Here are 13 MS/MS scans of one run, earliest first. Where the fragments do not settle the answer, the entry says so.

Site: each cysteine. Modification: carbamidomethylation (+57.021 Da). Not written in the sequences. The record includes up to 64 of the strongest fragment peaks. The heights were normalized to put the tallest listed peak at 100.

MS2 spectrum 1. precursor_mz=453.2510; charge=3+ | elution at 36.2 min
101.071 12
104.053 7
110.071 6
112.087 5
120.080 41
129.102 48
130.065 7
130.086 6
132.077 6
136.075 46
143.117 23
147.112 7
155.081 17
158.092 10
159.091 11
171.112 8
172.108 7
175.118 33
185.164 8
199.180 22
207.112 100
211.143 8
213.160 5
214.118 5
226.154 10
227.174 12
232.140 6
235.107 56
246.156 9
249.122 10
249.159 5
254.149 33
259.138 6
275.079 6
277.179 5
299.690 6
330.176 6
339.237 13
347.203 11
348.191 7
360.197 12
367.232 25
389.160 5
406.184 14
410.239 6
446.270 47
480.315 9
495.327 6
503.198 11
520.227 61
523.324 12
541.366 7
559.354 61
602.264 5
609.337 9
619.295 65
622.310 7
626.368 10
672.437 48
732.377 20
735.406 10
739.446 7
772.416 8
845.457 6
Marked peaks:
175.118 y1
246.156 y2
406.184 y3
520.227 y4
619.295 y5
732.377 y6
845.457 y7
626.368 b6
739.446 b7
158.092 y1-NH3
389.160 y3-NH3
503.198 y4-NH3
602.264 y5-NH3
609.337 b6-NH3
254.149 internal-PGV
367.232 internal-PGVL
480.315 internal-PGVLI
104.053 immonium M
112.087 immonium R-NH3
Rank 1: MKPGVLIVNCAR
Match confidence: 0.99
Elemental formula: C58H104N18O15S2
Matched intensity: 31%
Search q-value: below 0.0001
Organism: Nitrospira moscoviensis
Looks chimeric with: AYIIVATR [z=2] - b2 235.107, y3 347.203, b3 348.191, y4 446.270, y5 559.354, y6 672.437

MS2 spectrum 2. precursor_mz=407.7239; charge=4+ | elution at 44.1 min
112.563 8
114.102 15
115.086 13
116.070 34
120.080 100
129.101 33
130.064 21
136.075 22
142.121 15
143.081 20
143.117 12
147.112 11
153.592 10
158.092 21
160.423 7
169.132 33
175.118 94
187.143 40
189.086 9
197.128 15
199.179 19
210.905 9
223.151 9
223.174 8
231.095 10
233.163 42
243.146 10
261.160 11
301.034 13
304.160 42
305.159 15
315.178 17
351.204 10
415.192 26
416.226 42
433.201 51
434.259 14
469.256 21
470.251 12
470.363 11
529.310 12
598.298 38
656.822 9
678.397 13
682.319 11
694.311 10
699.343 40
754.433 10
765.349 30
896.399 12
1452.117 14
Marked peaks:
175.118 y1
304.160 y2
433.201 y3
261.160 b2
754.433 b6
434.259 b7^2
158.092 y1-NH3
415.192 y3-H2O
243.146 b2-H2O
233.163 a2
120.080 immonium F
Rank 1: FIDKHLIAASVEER
Match confidence: 0.90
Elemental formula: C73H118N20O22
Matched intensity: 37%
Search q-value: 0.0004
Organism: Nitrospira moscoviensis

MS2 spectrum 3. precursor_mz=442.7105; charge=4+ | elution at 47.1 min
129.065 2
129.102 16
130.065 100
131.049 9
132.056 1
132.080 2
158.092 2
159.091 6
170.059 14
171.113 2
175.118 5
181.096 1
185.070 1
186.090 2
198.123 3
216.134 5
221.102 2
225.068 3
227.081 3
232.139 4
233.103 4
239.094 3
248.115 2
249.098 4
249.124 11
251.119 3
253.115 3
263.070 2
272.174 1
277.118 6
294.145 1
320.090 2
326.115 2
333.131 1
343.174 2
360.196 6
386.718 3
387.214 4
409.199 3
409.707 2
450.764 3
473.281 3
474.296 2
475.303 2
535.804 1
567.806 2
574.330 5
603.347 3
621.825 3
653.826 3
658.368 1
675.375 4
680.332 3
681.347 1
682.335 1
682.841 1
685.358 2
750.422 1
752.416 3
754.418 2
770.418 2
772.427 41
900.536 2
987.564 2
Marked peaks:
175.118 y1
680.332 y6
409.199 y7^2
158.092 y1-NH3
248.115 b2-H2O
249.098 b2-NH3
159.091 immonium W
Rank 1: QHPGTWLMHGETFAR
Match confidence: 0.60

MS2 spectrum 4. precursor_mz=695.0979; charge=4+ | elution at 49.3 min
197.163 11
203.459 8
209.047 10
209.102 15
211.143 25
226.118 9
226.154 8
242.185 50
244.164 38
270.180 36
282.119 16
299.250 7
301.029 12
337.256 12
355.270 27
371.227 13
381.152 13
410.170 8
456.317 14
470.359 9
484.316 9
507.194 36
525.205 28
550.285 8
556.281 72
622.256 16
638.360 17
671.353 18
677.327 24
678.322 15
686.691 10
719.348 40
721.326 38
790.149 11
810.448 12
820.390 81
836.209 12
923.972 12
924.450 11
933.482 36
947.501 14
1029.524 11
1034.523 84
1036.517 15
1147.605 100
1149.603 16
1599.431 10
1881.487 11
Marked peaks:
244.164 y2
810.448 y8
947.501 y9
671.353 y13^2
923.972 y17^2
282.119 b3
525.205 b6
622.256 b7
721.326 b8
226.154 y2-H2O
507.194 b6-H2O
371.227 internal-LGSL
381.152 internal-HAGD
Rank 1: GSHAGDPVPLYDNLGSLHHSITAGHPK
Match confidence: 0.90
Elemental formula: C122H185N37O38
Matched intensity: 24%
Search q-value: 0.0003
Organism: Nitrospira moscoviensis

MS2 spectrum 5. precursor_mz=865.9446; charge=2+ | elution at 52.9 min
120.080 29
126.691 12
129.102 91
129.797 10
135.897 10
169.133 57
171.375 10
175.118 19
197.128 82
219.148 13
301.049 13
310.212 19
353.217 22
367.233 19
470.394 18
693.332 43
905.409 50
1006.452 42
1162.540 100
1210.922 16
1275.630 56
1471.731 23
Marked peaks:
175.118 y1
693.332 y6
905.409 y8
1006.452 y9
1162.540 y11
1275.630 y12
1471.731 y14
169.133 internal-PV-CO
197.128 internal-PV
310.212 internal-PVI
367.233 internal-PVIG
120.080 immonium F
Rank 1: MKPVIGVTPDFNAGER
Match confidence: 0.90
Elemental formula: C76H123N21O23S
Matched intensity: 71%
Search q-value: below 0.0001
Organism: Nitrospira moscoviensis

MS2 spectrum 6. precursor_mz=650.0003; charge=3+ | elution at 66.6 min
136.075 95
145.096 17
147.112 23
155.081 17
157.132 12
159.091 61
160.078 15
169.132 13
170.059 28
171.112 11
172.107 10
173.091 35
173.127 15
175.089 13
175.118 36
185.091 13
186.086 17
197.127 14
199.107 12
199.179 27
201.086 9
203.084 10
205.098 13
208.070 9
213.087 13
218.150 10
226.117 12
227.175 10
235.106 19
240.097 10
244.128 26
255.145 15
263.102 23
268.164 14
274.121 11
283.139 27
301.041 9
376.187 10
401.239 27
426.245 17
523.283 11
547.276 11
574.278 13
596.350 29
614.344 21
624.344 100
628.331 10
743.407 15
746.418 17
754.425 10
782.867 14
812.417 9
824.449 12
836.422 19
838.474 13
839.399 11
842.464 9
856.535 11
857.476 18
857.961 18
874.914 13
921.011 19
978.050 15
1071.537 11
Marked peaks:
175.118 y1
426.245 y4
624.344 y6
836.422 y8
547.276 y10^2
173.091 b2
244.128 b3
255.145 y2-NH3
155.081 b2-H2O
226.117 b3-H2O
145.096 a2
268.164 internal-PGL
159.091 immonium W
Rank 1: TAAAPGLTATAWPDPTPGPR
Match confidence: 0.90
Elemental formula: C87H134N24O27
Matched intensity: 31%
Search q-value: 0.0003
Organism: Nitrospira moscoviensis

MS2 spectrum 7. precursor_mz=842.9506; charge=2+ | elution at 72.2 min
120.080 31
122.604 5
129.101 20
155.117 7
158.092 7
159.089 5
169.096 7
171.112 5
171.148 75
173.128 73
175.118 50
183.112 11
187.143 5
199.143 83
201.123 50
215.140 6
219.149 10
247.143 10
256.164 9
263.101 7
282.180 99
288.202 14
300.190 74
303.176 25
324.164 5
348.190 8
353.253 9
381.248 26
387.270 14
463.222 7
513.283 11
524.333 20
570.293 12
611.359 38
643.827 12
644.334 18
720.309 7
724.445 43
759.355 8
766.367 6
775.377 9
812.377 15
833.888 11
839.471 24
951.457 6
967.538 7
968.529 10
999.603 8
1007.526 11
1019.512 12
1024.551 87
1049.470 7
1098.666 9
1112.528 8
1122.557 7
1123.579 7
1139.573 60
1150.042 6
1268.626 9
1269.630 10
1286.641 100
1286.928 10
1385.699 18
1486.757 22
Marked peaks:
175.118 y1
288.202 y2
387.270 y3
524.333 y4
611.359 y5
724.445 y6
839.471 y7
967.538 y8
1024.551 y9
1139.573 y10
570.293 y10^2
1286.641 y11
643.827 y11^2
1385.699 y12
1486.757 y13
199.143 b2
300.190 b3
158.092 y1-NH3
1007.526 y9-NH3
1122.557 y10-NH3
1268.626 y11-H2O
1269.630 y11-NH3
282.180 b3-H2O
381.248 b4-H2O
171.148 a2
173.128 internal-VT-CO
183.112 internal-VT-H2O
201.123 internal-VT
219.149 internal-VF-CO
247.143 internal-VF
263.101 internal-FD
324.164 internal-SHV
348.190 internal-TVF
120.080 immonium F
644.334 y11^2 13C
Rank 1: VVTVFDGQDLSHVLR
Match confidence: 0.99
Elemental formula: C75H121N21O23
Matched intensity: 81%
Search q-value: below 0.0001
Organism: Nitrospira moscoviensis

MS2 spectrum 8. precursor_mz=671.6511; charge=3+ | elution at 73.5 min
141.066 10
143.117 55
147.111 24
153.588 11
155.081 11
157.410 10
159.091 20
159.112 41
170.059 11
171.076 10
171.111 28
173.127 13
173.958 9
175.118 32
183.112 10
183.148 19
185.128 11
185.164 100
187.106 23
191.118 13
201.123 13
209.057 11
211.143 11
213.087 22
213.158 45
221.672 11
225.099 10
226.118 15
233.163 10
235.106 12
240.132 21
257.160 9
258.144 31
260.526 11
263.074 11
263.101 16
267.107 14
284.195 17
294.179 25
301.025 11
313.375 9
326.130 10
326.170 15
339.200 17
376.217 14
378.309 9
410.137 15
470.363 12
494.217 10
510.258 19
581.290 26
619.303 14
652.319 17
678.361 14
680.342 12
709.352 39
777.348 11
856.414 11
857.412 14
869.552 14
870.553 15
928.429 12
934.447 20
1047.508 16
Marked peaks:
147.111 y1
294.179 y2
510.258 y4
581.290 y5
652.319 y6
709.352 y7
856.414 y8
263.101 b2
410.137 b3
235.106 a2
Rank 1: FDM(ox)PLHEVTAFGAASEFK
Match confidence: 0.99
Elemental formula: C92H133N21O28S
Matched intensity: 18%
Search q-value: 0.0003
Organism: Nitrospira moscoviensis

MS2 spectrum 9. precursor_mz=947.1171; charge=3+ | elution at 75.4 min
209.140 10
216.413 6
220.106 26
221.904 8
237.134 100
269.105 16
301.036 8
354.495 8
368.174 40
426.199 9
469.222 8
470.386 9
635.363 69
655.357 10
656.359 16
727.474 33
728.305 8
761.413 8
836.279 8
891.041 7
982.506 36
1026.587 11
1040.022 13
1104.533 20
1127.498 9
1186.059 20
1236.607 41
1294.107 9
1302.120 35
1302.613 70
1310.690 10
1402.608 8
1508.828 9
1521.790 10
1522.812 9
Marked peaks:
727.474 y7
1026.587 y10
635.363 y12^2
982.506 y18^2
1040.022 y19^2
1104.533 y20^2
1186.059 y21^2
1236.607 y22^2
1302.120 y23^2
237.134 b2
368.174 b3
469.222 b4
728.305 b12^2
209.140 a2
269.105 internal-HM
1302.613 y23^2 13C
Rank 1: VHMTYEDSEYTVDSRPSDAIALALR
Match confidence: 0.90
Elemental formula: C122H191N33O43S
Matched intensity: 74%
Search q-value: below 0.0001
Organism: Nitrospira moscoviensis

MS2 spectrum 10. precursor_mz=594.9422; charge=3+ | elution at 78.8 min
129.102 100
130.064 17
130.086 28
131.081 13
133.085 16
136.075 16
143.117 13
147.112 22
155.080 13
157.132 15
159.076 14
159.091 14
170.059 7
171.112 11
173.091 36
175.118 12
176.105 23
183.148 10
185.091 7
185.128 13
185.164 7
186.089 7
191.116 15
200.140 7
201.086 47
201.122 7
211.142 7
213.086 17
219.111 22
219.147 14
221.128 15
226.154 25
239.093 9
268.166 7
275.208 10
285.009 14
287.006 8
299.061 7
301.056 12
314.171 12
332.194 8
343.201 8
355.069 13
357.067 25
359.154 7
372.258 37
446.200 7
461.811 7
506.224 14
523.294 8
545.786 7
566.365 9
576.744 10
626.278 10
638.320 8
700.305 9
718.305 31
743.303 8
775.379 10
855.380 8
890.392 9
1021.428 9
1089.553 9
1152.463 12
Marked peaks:
147.112 y1
523.294 y5
638.320 y6
775.379 y7
1021.428 y9
1152.463 y10
576.744 y10^2
626.278 y11^2
201.086 b2
314.171 b3
129.102 y1-H2O
130.086 y1-NH3
200.140 y2-H2O
201.122 y2-NH3
173.091 a2
332.194 internal-IAF
Rank 1: AEIAFVMDMHDFSAAK
Match confidence: 0.99
Elemental formula: C79H119N19O24S2
Matched intensity: 35%
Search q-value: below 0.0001
Organism: Nitrospira moscoviensis

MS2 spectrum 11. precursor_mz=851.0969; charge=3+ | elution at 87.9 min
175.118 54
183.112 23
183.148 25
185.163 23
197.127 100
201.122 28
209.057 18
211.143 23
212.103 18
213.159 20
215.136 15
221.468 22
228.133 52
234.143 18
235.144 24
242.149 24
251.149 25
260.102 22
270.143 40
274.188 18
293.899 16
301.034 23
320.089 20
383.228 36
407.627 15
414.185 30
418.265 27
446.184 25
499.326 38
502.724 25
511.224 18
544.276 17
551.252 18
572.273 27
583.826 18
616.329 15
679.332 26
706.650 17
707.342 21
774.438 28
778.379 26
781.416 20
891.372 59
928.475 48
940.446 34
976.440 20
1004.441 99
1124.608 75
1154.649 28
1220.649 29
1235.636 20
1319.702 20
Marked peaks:
234.143 y2
418.265 y4
781.416 y7
928.475 y8
1124.608 y10
774.438 y14^2
251.149 b2
572.273 b5
891.372 b8
446.184 b8^2
1004.441 b9
502.724 b9^2
551.252 b10^2
201.122 y4-NH3^2
1235.636 y11-NH3
940.446 b9-CH4SO
320.089 internal-GM(ox)D
544.276 internal-PVFEA
Rank 1: HLTGYGM(ox)DLPVVQPVFEAYAISK
Match confidence: 0.90
Elemental formula: C118H179N27O34S
Matched intensity: 40%
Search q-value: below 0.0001
Organism: Nitrospira moscoviensis

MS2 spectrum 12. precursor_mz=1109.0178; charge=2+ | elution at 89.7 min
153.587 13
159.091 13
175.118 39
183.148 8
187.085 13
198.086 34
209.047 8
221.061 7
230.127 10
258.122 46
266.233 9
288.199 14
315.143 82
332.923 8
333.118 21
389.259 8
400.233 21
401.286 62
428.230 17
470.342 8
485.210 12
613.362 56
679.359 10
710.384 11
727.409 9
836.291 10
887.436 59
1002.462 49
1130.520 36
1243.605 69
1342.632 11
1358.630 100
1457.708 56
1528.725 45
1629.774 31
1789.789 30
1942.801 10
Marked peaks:
175.118 y1
288.199 y2
401.286 y3
613.362 y5
727.409 y6
887.436 y7
1002.462 y8
1130.520 y9
1243.605 y10
1358.630 y11
1457.708 y12
1528.725 y13
1629.774 y14
1789.789 y15
258.122 b2
315.143 b3
428.230 b4
710.384 y6-NH3
230.127 a2
400.233 a4
333.118 internal-CTA
159.091 immonium W
Rank 1: AWGLCTAVDLQDCNPDLIR
Match confidence: 0.99
Elemental formula: C94H149N27O31S2
Matched intensity: 84%
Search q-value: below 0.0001
Organism: Nitrospira moscoviensis

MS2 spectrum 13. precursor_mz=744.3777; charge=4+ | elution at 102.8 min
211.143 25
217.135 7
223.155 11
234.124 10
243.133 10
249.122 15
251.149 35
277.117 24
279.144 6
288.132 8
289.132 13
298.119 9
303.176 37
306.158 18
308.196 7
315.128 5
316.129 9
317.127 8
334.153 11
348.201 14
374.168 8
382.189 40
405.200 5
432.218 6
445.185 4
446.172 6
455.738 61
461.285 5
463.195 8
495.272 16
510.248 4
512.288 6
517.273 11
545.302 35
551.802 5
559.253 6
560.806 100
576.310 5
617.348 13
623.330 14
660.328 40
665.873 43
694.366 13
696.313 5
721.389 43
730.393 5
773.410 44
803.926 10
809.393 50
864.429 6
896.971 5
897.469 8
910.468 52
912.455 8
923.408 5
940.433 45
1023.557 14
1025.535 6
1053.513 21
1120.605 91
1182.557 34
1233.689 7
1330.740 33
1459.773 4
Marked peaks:
303.176 y2
432.218 y3
545.302 y4
660.328 y5
773.410 y6
910.468 y7
455.738 y7^2
1023.557 y8
1120.605 y9
560.806 y9^2
1233.689 y10
617.348 y10^2
1330.740 y11
665.873 y11^2
1459.773 y12
730.393 y12^2
803.926 y13^2
896.971 y14^2
251.149 b2
382.189 b3
495.272 b4
623.330 b5
694.366 b6
809.393 b7
405.200 b7^2
940.433 b8
1053.513 b9
1182.557 b10
551.802 y9-H2O^2
721.389 y12-H2O^2
923.408 b8-NH3
223.155 a2
211.143 internal-PL
243.133 internal-LE
249.122 internal-FE-CO
277.117 internal-FE
288.132 internal-EW-CO
298.119 internal-EW-H2O
306.158 internal-WF-CO
308.196 internal-PLP
315.128 internal-QAD
316.129 internal-EW
334.153 internal-WF
348.201 internal-PIH
374.168 internal-FEP
445.185 internal-EWF-H2O
461.285 internal-LPIH
463.195 internal-EWF
510.248 internal-HMIQ
576.310 internal-PIHID
897.469 y14^2 13C
Rank 1: LHMIQADMLEWFEPLPIHIDLEQR
Match confidence: 0.99
Elemental formula: C136H208N34O37S2
Matched intensity: 92%
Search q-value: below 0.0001
Organism: Nitrospira moscoviensis

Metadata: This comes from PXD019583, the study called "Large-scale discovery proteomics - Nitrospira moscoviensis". The sample originates from Nitrospira moscoviensis. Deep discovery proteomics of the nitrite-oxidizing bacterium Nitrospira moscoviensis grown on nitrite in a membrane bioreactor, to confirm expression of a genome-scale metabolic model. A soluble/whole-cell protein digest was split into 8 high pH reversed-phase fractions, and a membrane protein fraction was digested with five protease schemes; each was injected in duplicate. Proteolytic enzyme: trypsin. What were the spectra measured on? Q Exactive.